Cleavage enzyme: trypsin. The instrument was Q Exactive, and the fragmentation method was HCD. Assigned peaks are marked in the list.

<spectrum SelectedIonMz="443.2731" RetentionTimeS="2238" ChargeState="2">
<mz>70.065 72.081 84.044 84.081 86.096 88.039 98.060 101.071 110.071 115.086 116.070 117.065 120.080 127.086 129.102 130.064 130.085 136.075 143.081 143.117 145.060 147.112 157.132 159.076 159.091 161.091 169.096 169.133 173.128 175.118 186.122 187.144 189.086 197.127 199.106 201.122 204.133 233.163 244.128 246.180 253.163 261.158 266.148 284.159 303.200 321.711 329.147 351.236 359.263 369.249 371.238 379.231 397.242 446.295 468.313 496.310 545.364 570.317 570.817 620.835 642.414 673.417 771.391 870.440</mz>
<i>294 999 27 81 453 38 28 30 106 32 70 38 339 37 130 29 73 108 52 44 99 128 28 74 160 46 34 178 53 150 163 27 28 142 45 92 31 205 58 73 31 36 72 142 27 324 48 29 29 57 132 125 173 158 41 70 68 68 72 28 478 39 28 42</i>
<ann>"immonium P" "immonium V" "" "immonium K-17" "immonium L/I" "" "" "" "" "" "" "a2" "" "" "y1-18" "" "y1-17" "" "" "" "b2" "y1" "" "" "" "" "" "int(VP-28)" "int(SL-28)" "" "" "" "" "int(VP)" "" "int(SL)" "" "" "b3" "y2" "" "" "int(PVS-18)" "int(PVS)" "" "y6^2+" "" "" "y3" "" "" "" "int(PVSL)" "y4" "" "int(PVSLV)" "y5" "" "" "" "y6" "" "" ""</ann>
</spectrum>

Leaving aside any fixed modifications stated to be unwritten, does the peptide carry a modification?
None to report.

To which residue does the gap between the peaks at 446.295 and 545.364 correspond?
Here the gap is 99.069, a match for valine (V) with its residue mass of 99.068.

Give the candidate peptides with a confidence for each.
1. SGVPVSLVK 99%

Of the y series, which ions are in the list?
y1, y2, y3, y4, y5 and y6.

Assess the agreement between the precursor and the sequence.
With a calculated m/z of 443.2738, the error comes to -1.7 ppm.

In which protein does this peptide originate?
BPI fold-containing family B member 1 (BPIFB1, Q8TDL5), residues 444 to 452.